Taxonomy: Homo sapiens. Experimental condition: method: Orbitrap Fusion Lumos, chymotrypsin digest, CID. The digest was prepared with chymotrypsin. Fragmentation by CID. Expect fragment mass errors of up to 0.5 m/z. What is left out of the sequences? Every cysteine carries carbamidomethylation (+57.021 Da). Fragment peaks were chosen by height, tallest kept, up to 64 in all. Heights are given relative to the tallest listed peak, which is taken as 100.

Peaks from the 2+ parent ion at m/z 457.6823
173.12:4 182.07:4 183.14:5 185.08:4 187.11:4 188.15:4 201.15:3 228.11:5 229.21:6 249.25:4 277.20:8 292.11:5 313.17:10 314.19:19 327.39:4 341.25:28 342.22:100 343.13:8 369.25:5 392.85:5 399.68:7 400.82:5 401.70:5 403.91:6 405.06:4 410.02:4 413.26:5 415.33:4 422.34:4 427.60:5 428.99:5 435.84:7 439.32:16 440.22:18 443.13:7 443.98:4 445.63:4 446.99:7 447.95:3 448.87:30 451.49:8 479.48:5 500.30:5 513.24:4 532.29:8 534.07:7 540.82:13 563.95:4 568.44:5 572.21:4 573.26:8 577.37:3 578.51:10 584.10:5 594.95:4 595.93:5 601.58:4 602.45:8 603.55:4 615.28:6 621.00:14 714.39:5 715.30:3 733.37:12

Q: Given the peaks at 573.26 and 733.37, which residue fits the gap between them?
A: The gap amounts to 160.11; the matching residue is cysteine (C) with carbamidomethylation at residue mass 160.03.

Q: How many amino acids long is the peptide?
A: It has 8 residues.

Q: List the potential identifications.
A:
1) AEVDGTCY | 0.99

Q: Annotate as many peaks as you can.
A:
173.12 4 a2
182.07 4 y1
183.14 5 b2-H2O
185.08 4 ?
187.11 4 ?
188.15 4 ?
201.15 3 b2
228.11 5 ?
229.21 6 ?
249.25 4 ?
277.20 8 ?
292.11 5 ?
313.17 10 ?
314.19 19 ?
327.39 4 ?
341.25 28 ?
342.22 100 y2
343.13 8 ?
369.25 5 ?
392.85 5 ?
399.68 7 ?
400.82 5 ?
401.70 5 ?
403.91 6 ?
405.06 4 ?
410.02 4 ?
413.26 5 ?
415.33 4 b4
422.34 4 ?
427.60 5 ?
428.99 5 ?
435.84 7 ?
439.32 16 ?
440.22 18 ?
443.13 7 y3
443.98 4 ?
445.63 4 ?
446.99 7 ?
447.95 3 ?
448.87 30 prec-H2O++
451.49 8 ?
479.48 5 ?
500.30 5 y4
513.24 4 ?
532.29 8 ?
534.07 7 ?
540.82 13 ?
563.95 4 ?
568.44 5 ?
572.21 4 ?
573.26 8 b6
577.37 3 ?
578.51 10 ?
584.10 5 ?
594.95 4 ?
595.93 5 ?
601.58 4 ?
602.45 8 ?
603.55 4 ?
615.28 6 y5
621.00 14 ?
714.39 5 y6
715.30 3 ?
733.37 12 b7

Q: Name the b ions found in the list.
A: b2, b4, b6 and b7.

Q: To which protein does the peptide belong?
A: Isoform 1 of Immunoglobulin heavy constant alpha 1 (IGHA1, P01876-1), residues 346 to 353.

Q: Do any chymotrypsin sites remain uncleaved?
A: Zero.

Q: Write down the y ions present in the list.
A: y1, y2, y3, y4, y5 and y6.